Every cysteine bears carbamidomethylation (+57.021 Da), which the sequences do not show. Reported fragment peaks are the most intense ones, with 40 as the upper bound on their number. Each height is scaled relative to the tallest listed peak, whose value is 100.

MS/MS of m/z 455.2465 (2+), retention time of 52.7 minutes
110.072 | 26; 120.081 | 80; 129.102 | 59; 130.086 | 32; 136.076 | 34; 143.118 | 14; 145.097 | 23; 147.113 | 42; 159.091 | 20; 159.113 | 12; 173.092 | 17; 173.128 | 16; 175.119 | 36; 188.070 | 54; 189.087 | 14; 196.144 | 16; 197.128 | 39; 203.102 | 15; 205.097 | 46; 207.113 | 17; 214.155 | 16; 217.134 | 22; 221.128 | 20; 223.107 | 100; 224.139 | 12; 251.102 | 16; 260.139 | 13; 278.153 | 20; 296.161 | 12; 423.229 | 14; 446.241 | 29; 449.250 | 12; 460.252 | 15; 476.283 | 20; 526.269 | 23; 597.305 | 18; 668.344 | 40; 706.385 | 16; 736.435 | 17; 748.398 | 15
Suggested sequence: QLAATFMK
Confidence: 99%
Runners-up: none in contention
Formula: C41H68N10O11S; Calculated monoisotopic mass: 908.4790 Da; Share of listed intensity explained: 36%; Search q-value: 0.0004; Source protein: RNA helicase (A0A0F7SV88); Location: 368-375; Organism: Phaffia rhodozyma; Precursor neutral mass: 908.478 Da; Stretches of unproven order: Q1-L2, T5-F6
Ions assigned:
120.081: imm(F)
129.102: y1-18
130.086: y1-17
147.113: y1
214.155: a2
224.139: b2-18
278.153: y2
296.161: b3-17
446.241: precursor-18^2
526.269: y4
597.305: y5
668.344: y6

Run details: The sample material stems from Phaffia rhodozyma. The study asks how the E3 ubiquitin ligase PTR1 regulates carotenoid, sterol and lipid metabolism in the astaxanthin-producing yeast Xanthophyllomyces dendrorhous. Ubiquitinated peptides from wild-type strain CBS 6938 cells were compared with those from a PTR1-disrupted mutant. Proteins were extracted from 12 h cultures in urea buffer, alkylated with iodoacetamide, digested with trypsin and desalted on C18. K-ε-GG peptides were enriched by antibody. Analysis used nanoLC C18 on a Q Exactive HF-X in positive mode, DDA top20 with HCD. Conditions of this sample: strain: CBS 6938; genotype: wild type; material: cells; time: 12 h culture; extract: K-ε-GG ubiquitin remnant peptide enrichment. Cleavage enzyme: trypsin. These are HCD spectra acquired on Q Exactive HF-X.